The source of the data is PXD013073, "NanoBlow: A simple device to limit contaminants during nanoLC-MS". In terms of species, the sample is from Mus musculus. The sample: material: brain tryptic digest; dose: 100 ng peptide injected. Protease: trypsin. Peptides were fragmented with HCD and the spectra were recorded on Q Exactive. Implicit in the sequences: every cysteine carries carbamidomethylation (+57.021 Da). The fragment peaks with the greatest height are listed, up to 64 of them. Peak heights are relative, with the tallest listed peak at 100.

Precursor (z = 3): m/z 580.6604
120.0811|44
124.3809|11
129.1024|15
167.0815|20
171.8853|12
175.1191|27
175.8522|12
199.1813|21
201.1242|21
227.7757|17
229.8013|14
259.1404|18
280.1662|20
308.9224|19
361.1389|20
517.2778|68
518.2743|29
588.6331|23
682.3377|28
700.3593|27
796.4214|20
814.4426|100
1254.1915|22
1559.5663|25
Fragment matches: 175.1191 -> y1 +R, 517.2778 -> y5, 259.1404 -> y5²⁺, 814.4426 -> y8 +PSL, 682.3377 -> b7-H2O, 199.1813 -> a2, 201.1242 -> int(SL)
Assignment: LIGSVDDLLPSLPASSR
Match probability: 0.90
Modified residues: none; Chemical formula: C76H130N20O26; Error: +7.4 ppm; Intensity explained: 45%; Bond coverage: 3 of 16; Source protein: Protein-tyrosine kinase 2-beta (Ptk2b, Q9QVP9); Protein's organism: Mus musculus; Neutral mass: 1738.959 Da; Order not fixed by the main ion series: L1-L9, P10-L12, P13-S16